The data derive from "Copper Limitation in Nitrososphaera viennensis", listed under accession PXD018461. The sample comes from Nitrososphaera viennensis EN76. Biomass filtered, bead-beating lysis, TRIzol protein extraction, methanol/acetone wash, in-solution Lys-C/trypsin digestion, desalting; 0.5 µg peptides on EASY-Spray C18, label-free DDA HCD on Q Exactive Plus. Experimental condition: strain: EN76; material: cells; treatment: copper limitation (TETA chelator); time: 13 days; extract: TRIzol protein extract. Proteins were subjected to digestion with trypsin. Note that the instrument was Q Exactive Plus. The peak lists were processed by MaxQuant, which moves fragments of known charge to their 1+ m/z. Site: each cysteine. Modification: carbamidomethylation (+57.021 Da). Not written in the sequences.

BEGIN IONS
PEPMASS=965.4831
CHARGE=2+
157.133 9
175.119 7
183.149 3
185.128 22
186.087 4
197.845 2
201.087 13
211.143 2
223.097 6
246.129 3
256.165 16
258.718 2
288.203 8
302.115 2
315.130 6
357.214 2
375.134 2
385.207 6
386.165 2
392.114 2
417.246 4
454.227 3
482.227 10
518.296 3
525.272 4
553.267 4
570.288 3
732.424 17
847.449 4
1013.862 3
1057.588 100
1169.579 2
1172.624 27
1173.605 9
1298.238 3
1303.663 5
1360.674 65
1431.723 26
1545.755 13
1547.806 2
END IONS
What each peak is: y(9)+ = 1057.588, y(12)+ = 1360.674, y(10)+ = 1172.624, y(13)+ = 1431.723, b(2)+ = 185.128, y(6)+ = 732.424, b(3)+ = 256.165, int(AE) = 201.087, y(14)+ = 1545.755, b(5)-NH3+ = 482.227, a(2)+ = 157.133, y(2)+ = 288.203, y(1)+ = 175.119, int(AEN) = 315.130, b(4)+ = 385.207, y(11)+ = 1303.663, y(7)+ = 847.449, b(6)-NH3+ = 553.267, int(NA) = 186.087, y(3)+ = 417.246, int(PI-CO) = 183.149, b(6)+ = 570.288, y(4)+ = 518.296, int(PI) = 211.143, int(AENA) = 386.165, a(4)+ = 357.214, int(AGMD) = 375.134
Shortlist:
1. ALAENAGMDPIDTLTELR: 0.99
Molecular formula: C81H136N22O30S
Error: +0.2 ppm
Matched intensity: 90%
Bonds covered: 14 of 17
Organism: Nitrososphaera viennensis
Measured neutral mass: 1928.952 Da
Cleavage: one end was not made by the enzyme